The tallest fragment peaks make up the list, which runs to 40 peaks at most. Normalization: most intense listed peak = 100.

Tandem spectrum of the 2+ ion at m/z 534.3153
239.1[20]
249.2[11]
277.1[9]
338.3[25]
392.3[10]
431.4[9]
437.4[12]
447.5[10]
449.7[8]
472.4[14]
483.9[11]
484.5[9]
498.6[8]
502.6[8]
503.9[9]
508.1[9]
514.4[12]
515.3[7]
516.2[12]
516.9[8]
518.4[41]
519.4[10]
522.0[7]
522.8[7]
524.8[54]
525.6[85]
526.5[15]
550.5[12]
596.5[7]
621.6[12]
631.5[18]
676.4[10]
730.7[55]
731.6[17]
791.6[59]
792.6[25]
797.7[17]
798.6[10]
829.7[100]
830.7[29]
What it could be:
#1 THVVLASVNK, probability 99%
Chemical formula: C47H82N14O14
Intensity explained: 56%
Protein's organism: Selaginella moellendorffii
Measured neutral mass: 1066.616 Da
Ions assigned: 239.1 b2 | 338.3 b3 | 437.4 b4 | 447.5 y4 | 483.9 y9(2+) | 518.4 y5 | 519.4 y5 M+1 | 525.6 precursor-H2O(2+) | 550.5 b5 | 621.6 b6 | 631.5 y6 | 730.7 y7 | 731.6 y7 M+1 | 829.7 y8 | 830.7 y8 M+1

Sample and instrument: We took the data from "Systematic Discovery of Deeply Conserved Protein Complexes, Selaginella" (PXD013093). The sample originates from Selaginella moellendorffii. Experimental condition: run type: fraction series; material: green tissue; extract: native protein extract, size exclusion chromatography; fraction: SEC fraction 12. Proteolytic enzyme: trypsin. Tandem mass spectra were obtained on Orbitrap Fusion Lumos. Fragment tolerance: 0.5 m/z.